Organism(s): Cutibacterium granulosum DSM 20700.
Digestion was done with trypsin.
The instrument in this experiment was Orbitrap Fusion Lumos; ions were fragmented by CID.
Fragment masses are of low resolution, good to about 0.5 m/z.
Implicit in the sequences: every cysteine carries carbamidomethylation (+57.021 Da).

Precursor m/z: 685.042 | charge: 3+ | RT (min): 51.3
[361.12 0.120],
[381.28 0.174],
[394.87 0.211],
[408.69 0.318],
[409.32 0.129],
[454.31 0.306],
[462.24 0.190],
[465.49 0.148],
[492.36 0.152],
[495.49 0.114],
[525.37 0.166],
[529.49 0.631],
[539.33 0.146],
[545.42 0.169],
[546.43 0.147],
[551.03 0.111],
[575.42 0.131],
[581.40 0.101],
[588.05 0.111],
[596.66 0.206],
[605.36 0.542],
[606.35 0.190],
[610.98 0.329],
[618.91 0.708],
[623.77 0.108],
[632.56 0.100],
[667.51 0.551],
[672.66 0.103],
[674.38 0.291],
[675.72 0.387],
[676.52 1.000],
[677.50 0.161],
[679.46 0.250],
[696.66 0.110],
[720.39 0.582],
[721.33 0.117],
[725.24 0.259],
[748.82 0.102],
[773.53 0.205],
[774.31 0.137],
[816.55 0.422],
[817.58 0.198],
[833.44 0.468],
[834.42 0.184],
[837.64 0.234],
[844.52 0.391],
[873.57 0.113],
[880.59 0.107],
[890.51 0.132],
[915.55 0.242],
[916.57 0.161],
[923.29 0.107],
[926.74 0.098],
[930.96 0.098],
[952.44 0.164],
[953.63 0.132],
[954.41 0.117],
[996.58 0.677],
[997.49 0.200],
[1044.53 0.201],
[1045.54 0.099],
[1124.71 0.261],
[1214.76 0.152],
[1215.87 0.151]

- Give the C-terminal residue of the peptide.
  R, that is, arginine.

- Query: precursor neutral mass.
  Mass (neutral) 2052.104 Da, computed as (m/z − 1.00728) × 3.

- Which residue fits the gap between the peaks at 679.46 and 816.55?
  The spacing comes out at 137.09. That corresponds to histidine (H), residue mass 137.06.

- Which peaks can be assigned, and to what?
  y5 605.36 | y6 +D 720.39 | y7 +L 833.44 | y8 +Y 996.58 | y9 +Q 1124.71 | b4 454.31 | b6 +PQ 679.46 | b7 +H 816.55 | b7 2+ 408.69 | b8 2+ +L 465.49 | b9 2+ +Q 529.49 | b10 2+ +Y 610.98 | b11 2+ +L 667.51 | b12 2+ +D 725.24 | y5 13C 606.35 | y6 13C 721.33 | b7 13C 817.58 | y7 13C 834.42 | y8 13C 997.49

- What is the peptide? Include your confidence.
  LAIRPQHLQYLDGLMER
Confidence: very strong, 99%

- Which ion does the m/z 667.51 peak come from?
  Assignment for m/z 667.51: b11 2+, i.e. the first 11 residues (LAIRPQHLQYL), charge 2+.

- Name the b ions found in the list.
  b4, b6, b7, b8, b9, b10, b11 and b12.

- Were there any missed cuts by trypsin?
  None present.

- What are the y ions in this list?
  y5, y6, y7, y8 and y9.